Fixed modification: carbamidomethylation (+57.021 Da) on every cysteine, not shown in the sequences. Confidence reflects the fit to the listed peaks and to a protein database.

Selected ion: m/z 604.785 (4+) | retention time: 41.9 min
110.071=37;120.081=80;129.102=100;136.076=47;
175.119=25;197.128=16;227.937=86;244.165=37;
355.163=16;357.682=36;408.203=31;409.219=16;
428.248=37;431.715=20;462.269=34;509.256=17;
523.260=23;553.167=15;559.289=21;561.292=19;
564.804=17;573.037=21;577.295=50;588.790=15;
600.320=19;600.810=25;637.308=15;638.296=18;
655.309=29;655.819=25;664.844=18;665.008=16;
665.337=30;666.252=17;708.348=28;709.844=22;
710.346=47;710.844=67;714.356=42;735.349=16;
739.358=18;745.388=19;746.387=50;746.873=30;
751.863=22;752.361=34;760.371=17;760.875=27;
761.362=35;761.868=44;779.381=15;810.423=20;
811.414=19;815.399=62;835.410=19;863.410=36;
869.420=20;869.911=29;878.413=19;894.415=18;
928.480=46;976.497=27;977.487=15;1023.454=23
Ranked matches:
* M(+15.99)M(+15.99)EEIMKYEASILTHDSSIR (prob. 0.95)
Molecular formula: C101H166N26O36S3; Calculated mass: 2415.1120 Da; Intensity explained: 34%; Precursor neutral mass: 2415.111 Da; Residues whose order the peaks leave open: M1-E3, S11-I12, S17-I19
Peak identities: 175.119 [y(1) +R] | 462.269 [y(4) +SSI] | 577.295 [y(5) +D] | 714.356 [y(6) +H] | 357.682 [y(6)²⁺] | 815.399 [y(7) +T] | 408.203 [y(7)²⁺] | 928.480 [y(8) +L] | 564.804 [y(10)²⁺ +SI] | 600.320 [y(11)²⁺ +A] | 664.844 [y(12)²⁺ +E] | 746.387 [y(13)²⁺ +Y] | 810.423 [y(14)²⁺ +K] | 665.008 [y(17)³⁺ +EIM] | 553.167 [b(4)] | 666.252 [b(5) +I] | 559.289 [y(5)-H2O] | 588.790 [p-CH4SO⁴⁺] | 110.071 [immonium H] | 136.076 [immonium Y] | 665.337 [y(17)³⁺ isotope]
Apparently also in the isolation window: QLFHPEQLITGKEDAANNYAR, 4+, precursor 604.56. Ions: 409.219 [y(3)] | 523.260 [y(4)] | 637.308 [y(5)] | 708.348 [y(6)] | 779.381 [y(7)] | 1023.454 [y(9)]

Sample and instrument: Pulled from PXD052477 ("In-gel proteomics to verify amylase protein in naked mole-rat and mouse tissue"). The study's record names Mus musculus and Heterocephalus glaber. Conditions of this sample: extract: in-gel tryptic digest. The digestion used trypsin. The peptide ions were fragmented by HCD; the mass spectrometer was Orbitrap Exploris 480.